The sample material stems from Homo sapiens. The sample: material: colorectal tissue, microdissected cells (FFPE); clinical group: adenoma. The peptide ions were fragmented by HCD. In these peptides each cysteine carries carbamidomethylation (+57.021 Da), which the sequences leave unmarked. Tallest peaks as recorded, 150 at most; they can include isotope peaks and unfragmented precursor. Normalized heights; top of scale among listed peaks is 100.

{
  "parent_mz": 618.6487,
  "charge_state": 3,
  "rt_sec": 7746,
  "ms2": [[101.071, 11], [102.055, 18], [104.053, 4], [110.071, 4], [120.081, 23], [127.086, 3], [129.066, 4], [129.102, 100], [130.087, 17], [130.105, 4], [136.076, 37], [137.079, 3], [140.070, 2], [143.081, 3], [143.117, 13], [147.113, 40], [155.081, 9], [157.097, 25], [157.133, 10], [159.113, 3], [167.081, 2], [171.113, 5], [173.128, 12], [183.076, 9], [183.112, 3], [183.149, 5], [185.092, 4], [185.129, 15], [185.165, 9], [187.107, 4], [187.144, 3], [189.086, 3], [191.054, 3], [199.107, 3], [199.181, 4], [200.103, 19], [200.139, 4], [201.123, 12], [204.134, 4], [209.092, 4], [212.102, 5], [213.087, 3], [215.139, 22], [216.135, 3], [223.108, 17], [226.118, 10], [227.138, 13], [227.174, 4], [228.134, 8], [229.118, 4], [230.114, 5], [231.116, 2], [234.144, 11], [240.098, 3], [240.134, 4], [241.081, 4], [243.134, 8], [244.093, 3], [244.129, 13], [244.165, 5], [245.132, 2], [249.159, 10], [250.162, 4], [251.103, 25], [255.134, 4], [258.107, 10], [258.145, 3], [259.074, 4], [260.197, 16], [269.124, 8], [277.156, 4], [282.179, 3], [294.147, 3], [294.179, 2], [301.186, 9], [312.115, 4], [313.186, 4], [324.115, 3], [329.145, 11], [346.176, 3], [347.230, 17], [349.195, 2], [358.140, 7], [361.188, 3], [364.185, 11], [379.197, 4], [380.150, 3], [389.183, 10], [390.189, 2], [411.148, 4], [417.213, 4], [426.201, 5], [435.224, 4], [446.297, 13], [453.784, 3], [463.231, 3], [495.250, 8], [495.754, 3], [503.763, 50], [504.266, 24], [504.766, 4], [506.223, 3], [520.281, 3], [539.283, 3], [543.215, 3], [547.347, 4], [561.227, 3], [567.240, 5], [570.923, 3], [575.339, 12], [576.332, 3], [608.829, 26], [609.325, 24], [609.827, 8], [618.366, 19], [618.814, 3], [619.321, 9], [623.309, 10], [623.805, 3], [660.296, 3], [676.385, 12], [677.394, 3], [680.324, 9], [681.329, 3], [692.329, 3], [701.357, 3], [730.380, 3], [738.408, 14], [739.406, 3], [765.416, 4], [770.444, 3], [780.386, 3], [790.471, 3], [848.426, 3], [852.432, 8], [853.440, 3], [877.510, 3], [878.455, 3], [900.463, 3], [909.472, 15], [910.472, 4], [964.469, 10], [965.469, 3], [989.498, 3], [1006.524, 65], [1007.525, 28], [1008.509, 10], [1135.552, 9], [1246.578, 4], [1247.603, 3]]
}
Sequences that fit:
* GVSYIAQEPGNYEVSIK - 99%
Molecular formula: C83H128N20O28
Calculated mass: 1852.9207 Da
Matched intensity: 66%
Species: Homo sapiens
Neutral mass: 1852.924 Da
Residues whose order the peaks leave open: G1-V2, Y4-I5, A6-Q7, G10-N11
Ion assignments: 101.071 is Imm-Q, 102.055 is Imm-E, 127.086 is internal PG-CO, 129.102 is a2, 130.087 is y1-NH3, 130.105 is a2 iso1, 136.076 is Imm-Y, 137.079 is Imm-Y iso1, 147.113 is y1, 155.081 is internal PG, 157.097 is b2, 157.133 is internal IA-CO, 159.113 is internal VS-CO, 173.128 is internal SI-CO, 183.112 is internal SI-H2O, 185.129 is internal IA, 187.107 is internal VS, 200.103 is internal AQ, 201.123 is internal SI, 215.139 is y4-NH3^2, 216.135 is a3, 223.108 is internal SY-CO, 226.118 is b3-H2O, 229.118 is internal EV, 230.114 is internal QE-CO, 240.098 is internal QE-H2O, 244.129 is b3, 245.132 is b3 iso1, 249.159 is internal YI-CO, 250.162 is internal YI-CO iso1, 251.103 is internal SY, 258.107 is internal QE, 260.197 is y2, 269.124 is internal PGN, 277.156 is internal YI, 313.186 is internal IAQ, 329.145 is internal AQE, 346.176 is internal SYI-H2O, 347.230 is y3, 361.188 is y6-NH3^2, 364.185 is internal SYI, 389.183 is b4-H2O, 390.189 is b4-H2O iso1, 426.201 is internal AQEP, 435.224 is internal SYIA, 446.297 is y4, 495.250 is y9-NH3^2, 495.754 is y9-NH3^2 iso1, 503.763 is y9^2, 504.266 is y9^2 iso1, 504.766 is y9^2 iso2, 506.223 is internal NYEV, 520.281 is b5, 561.227 is internal PGNYE, 575.339 is y5, 623.309 is y11-H2O^2, 623.805 is y11-H2O^2 iso1, 660.296 is internal PGNYEV, 701.357 is b7-H2O, 738.408 is y6, 739.406 is y6 iso1, 848.426 is b8, 909.472 is y8, 910.472 is y8 iso1, 989.498 is y9-NH3, 1006.524 is y9, 1007.525 is y9 iso1, 1135.552 is y10, 1246.578 is y11-NH3